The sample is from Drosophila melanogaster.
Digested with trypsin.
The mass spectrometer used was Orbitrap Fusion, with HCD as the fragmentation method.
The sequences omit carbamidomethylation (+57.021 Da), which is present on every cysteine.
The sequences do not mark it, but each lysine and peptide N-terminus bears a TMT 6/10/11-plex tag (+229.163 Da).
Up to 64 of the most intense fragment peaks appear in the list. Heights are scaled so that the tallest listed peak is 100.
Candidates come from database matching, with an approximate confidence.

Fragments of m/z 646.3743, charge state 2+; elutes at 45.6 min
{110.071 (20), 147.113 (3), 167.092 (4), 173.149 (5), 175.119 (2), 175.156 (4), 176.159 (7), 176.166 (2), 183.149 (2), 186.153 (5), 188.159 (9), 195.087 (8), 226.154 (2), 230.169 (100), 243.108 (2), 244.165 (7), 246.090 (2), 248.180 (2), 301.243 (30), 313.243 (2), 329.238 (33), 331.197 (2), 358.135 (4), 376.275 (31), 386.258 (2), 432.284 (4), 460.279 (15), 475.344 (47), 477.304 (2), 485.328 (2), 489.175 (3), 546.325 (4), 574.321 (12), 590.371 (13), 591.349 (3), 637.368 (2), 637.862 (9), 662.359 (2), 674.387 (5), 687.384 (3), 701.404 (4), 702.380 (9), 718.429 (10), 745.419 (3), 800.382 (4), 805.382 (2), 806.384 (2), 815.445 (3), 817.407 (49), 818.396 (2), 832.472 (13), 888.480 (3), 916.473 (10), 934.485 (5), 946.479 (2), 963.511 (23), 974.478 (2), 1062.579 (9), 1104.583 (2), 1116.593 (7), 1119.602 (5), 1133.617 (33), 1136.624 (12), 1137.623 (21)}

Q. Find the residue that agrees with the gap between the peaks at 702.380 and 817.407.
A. The distance between the peaks is 115.027, which fits the residue mass of aspartate (D), 115.027.

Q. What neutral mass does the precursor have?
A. Taking the proton mass 1.00728 off the m/z and then multiplying by 2 gives 1290.734 Da.

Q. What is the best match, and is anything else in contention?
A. VMNQDVK 99%

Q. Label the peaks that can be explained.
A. 230.169 tag ion | 817.407 b5+ | 475.344 y2+ | 329.238 b1+ | 376.275 y1+ | 301.243 a1+ | 963.511 y6+ | 460.279 b2+ | 832.472 y5+ | 590.371 y3+ | 574.321 b3+ | 916.473 b6+ | 718.429 y4+ | 637.862 p-NH3++ | 702.380 b4+ | 674.387 a4+ | 800.382 b5-NH3+ | 358.135 int(NQD) | 701.404 y4-NH3+ | 432.284 a2+ | 546.325 a3+ | 489.175 int(MNQD) | 888.480 a6+ | 815.445 y5-NH3+ | 637.368 p-H2O++ | 246.090 int(MN) | 243.108 int(NQ) | 946.479 y6-NH3+

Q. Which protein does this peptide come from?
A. Moesin/ezrin/radixin homolog 1 (Moe, P46150), residues 66 to 72; the same sequence is also encoded elsewhere (other genes: 1).

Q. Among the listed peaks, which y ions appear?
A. y1, y2, y3, y4, y5 and y6.

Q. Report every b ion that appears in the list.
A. b1, b2, b3, b4, b5 and b6.